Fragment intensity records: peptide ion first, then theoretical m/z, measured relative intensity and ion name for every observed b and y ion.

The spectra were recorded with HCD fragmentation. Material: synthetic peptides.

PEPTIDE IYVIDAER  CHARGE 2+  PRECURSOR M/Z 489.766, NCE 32
175.119 (7) (y1)
277.155 (41) (b2)
302.158 (1) (y5^2+)
304.162 (1) (y2)
351.693 (1) (y6^2+)
375.199 (20) (y3)
376.223 (4) (b3)
490.226 (24) (y4)
603.310 (48) (y5)
702.378 (100) (y6)
865.441 (32) (y7)

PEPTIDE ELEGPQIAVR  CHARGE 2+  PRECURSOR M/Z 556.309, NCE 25
175.119 (17) (y1)
243.134 (34) (b2)
274.187 (20) (y2)
293.687 (1) (y5^2+)
342.214 (44) (y6^2+)
345.224 (89) (y3)
370.724 (40) (y7^2+)
372.177 (13) (b3)
429.198 (3) (b4)
435.246 (32) (y8^2+)
458.309 (34) (y4)
491.788 (7) (y9^2+)
586.367 (7) (y5)
654.309 (2) (b6)
683.420 (57) (y6)
740.441 (100) (y7)
767.393 (3) (b7)
838.430 (1) (b8)
869.484 (69) (y8)
937.499 (1) (b9)

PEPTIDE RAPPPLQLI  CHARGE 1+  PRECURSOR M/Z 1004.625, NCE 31
228.146 (3) (b2)
583.381 (6) (y5)
632.388 (3) (b6)
680.434 (32) (y6)
760.446 (4) (b7)
777.487 (100) (y7)
848.524 (10) (y8)
873.531 (6) (b8)

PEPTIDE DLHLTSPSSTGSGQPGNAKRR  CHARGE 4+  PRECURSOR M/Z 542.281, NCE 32
175.119 (6) (y1)
229.118 (1) (b2)
265.680 (1) (y4^2+)
266.828 (1) (y7^3+)
290.658 (1) (b5^2+)
322.701 (1) (y5^2+)
328.521 (1) (y9^3+)
331.220 (1) (y2)
334.174 (1) (b6^2+)
357.532 (1) (y10^3+)
366.177 (19) (b3)
376.539 (1) (y11^3+)
382.701 (6) (b7^2+)
399.738 (24) (y7^2+)
410.222 (3) (y12^3+)
426.217 (4) (b8^2+)
439.232 (2) (y13^3+)
459.315 (1) (y3)
463.768 (3) (y8^2+)
468.243 (1) (y14^3+)
469.733 (1) (b9^2+)
479.261 (10) (b4)
492.278 (22) (y9^2+)
500.594 (5) (y15^3+)
520.256 (1) (b10^2+)
529.605 (1) (y16^3+)
530.352 (1) (y4)
535.794 (33) (y10^2+)
548.767 (1) (b11^2+)
564.305 (100) (y11^2+)
580.309 (7) (b5)
614.829 (28) (y12^2+)
658.345 (21) (y13^2+)
667.341 (14) (b6)
684.363 (5) (y20^3+)
701.861 (9) (y14^2+)
750.387 (1) (y15^2+)
764.394 (1) (b7)
798.469 (1) (y7)
851.426 (2) (b8)
938.458 (1) (b9)

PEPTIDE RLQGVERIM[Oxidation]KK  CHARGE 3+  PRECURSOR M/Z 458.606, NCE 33
147.113 (96) (y1)
199.629 (6) (b3^2+)
228.140 (4) (b4^2+)
268.167 (2) (y4^2+)
270.192 (21) (b2)
275.208 (16) (y2)
277.674 (1) (b5^2+)
346.218 (6) (y5^2+)
398.251 (18) (b3)
420.246 (87) (b7^2+)
422.243 (6) (y3)
455.272 (83) (b4)
460.273 (2) (y7^2+)
476.788 (33) (b8^2+)
488.784 (4) (y8^2+)
550.306 (44) (b9^2+)
554.341 (29) (b5)
609.355 (3) (y10^2+)
614.353 (100) (b10^2+)
683.383 (22) (b6)
820.471 (2) (y6)
839.485 (2) (b7)
976.561 (3) (y8)

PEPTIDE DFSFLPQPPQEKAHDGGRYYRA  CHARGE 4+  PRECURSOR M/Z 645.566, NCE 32
263.103 (14) (b2)
350.135 (11) (b3)
421.717 (15) (y7^2+)
497.203 (3) (b4)
547.760 (1) (y9^2+)
549.938 (8) (y14^3+)
582.289 (100) (y15^3+)
583.279 (6) (y10^2+)
610.287 (2) (b5)
647.326 (4) (y11^2+)
657.326 (27) (y17^3+)
695.020 (8) (y18^3+)
711.847 (1) (y12^2+)
773.054 (1) (y20^3+)
775.877 (2) (y13^2+)
824.403 (14) (y14^2+)
842.427 (3) (y7)
872.929 (78) (y15^2+)
936.959 (3) (y16^2+)
985.485 (16) (y17^2+)

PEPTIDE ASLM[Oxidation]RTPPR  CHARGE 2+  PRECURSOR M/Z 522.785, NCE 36
159.076 (5) (b2)
175.119 (27) (y1)
272.172 (100) (y2)
313.690 (4) (y5^2+)
369.224 (24) (y3)
443.750 (1) (y7^2+)
470.272 (13) (y4)
575.297 (1) (b5)
676.345 (3) (b6)
773.397 (3) (b7)

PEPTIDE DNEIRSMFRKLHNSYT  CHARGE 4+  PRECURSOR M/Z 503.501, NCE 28
120.066 (100) (y1)
230.077 (16) (b2)
283.129 (6) (y2)
359.120 (5) (b3)
509.933 (4) (b12^3+)
513.933 (4) (y12^3+)
547.947 (6) (b13^3+)
551.628 (22) (y13^3+)
576.958 (50) (b14^3+)
583.309 (6) (y9^2+)
594.642 (54) (y14^3+)
631.313 (100) (b15^3+)
632.656 (23) (y15^3+)
692.346 (3) (y11^2+)
764.396 (4) (b12^2+)

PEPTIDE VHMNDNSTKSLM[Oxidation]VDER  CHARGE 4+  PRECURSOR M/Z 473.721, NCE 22
175.119 (12) (y1)
237.135 (21) (b2)
259.632 (7) (y4^2+)
304.162 (58) (y2)
333.150 (7) (y5^2+)
356.148 (21) (b6^2+)
399.664 (15) (b7^2+)
419.188 (52) (y3)
458.876 (8) (b12^3+)
482.218 (16) (b4)
497.255 (15) (y8^2+)
518.257 (96) (y4)
547.779 (51) (y9^2+)
591.295 (100) (y10^2+)
597.245 (45) (b5)
614.293 (36) (b11^2+)
648.317 (8) (y11^2+)
687.811 (16) (b12^2+)
711.288 (17) (b6)

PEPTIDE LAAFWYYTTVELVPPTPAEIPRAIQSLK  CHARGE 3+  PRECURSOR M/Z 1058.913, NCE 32
147.113 (2) (y1)
185.128 (7) (b2)
256.166 (8) (b3)
260.197 (1) (y2)
347.229 (1) (y3)
403.234 (3) (b4)
589.313 (4) (b5)
661.893 (7) (y12^2+)
712.417 (2) (y13^2+)
752.377 (4) (b6)
760.943 (7) (y14^2+)
809.470 (100) (y15^2+)
859.004 (4) (y16^2+)
912.562 (2) (y8)
915.440 (2) (b7)
980.067 (3) (y18^2+)
1016.488 (2) (b8)
1025.647 (2) (y9)
1212.181 (1) (y22^2+)
1294.183 (2) (b23^2+)
1322.779 (7) (y12)
1345.646 (1) (b11)
1423.827 (2) (y13)
1520.880 (4) (y14)
1617.932 (22) (y15)

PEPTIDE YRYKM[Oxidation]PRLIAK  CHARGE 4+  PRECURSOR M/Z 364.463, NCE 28
147.113 (34) (y1)
160.589 (1) (b2^2+)
218.150 (22) (y2)
233.162 (3) (y6^3+)
282.174 (1) (y7^3+)
300.713 (2) (y5^2+)
306.169 (10) (b4^2+)
320.172 (33) (b2)
324.872 (1) (y8^3+)
331.234 (5) (y3)
337.845 (9) (b7^3+)
349.240 (100) (y6^2+)
375.539 (8) (b8^3+)
379.227 (3) (y9^3+)
379.686 (6) (b5^2+)
413.234 (10) (b9^3+)
422.757 (21) (y7^2+)
431.260 (12) (y10^3+)
436.913 (3) (b10^3+)
444.318 (4) (y4)
483.235 (12) (b3)
486.805 (3) (y8^2+)
506.263 (14) (b7^2+)
562.805 (20) (b8^2+)
611.330 (55) (b4)
619.347 (27) (b9^2+)
654.866 (2) (b10^2+)
697.472 (5) (y6)
758.365 (2) (b5)
844.507 (2) (y7)